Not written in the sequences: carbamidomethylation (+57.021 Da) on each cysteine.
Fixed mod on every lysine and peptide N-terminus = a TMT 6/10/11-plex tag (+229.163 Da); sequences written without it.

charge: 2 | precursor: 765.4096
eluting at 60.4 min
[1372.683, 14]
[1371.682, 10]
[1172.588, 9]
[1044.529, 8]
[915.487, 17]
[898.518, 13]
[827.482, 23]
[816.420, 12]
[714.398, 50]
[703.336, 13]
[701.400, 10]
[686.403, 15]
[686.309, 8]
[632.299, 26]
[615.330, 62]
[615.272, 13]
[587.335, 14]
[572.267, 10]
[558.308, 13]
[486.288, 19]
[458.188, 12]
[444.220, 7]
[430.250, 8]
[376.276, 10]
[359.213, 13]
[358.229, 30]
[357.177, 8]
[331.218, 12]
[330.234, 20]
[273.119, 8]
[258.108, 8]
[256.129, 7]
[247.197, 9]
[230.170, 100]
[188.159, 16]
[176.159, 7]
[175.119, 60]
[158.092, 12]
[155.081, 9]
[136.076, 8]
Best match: QQEVIAPGTSDR
Confidence: 0.99
Formula: C61[13C]4H109N18[15N]O23 | Theoretical neutral mass: 1528.8048 Da | Error: -0.1 ppm | Bonds covered: 7 of 11 | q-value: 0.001 | Precursor neutral mass: 1528.805 Da
Peak annotations: int. PG at 155.081; y1-NH3+ at 158.092; y1+ at 175.119; cleaved tag at 230.170; int. PGT at 256.129; int. QE at 258.108; y2-NH3+ at 273.119; a1+ at 330.234; int. QEV at 357.177; b1+ at 358.229; int. PGTSD at 458.188; b2+ at 486.288; a3+ at 587.335; y6-NH3+ at 615.272; b3+ at 615.330; y6+ at 632.299; y7-NH3+ at 686.309; a4+ at 686.403; y7+ at 703.336; b4+ at 714.398; y8+ at 816.420; b5+ at 827.482; b6+ at 898.518; y9+ at 915.487; y10+ at 1044.529; y11+ at 1172.588

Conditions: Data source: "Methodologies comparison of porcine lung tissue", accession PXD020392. This sample is of Sus scrofa domesticus origin. Experimental condition: material: lung tissue; tmt mix: control and hydrogen sulfide inhalation lung samples; fraction: fraction 4. The proteins underwent trypsin digestion. MS instrument: Orbitrap Fusion Lumos | fragmentation: HCD.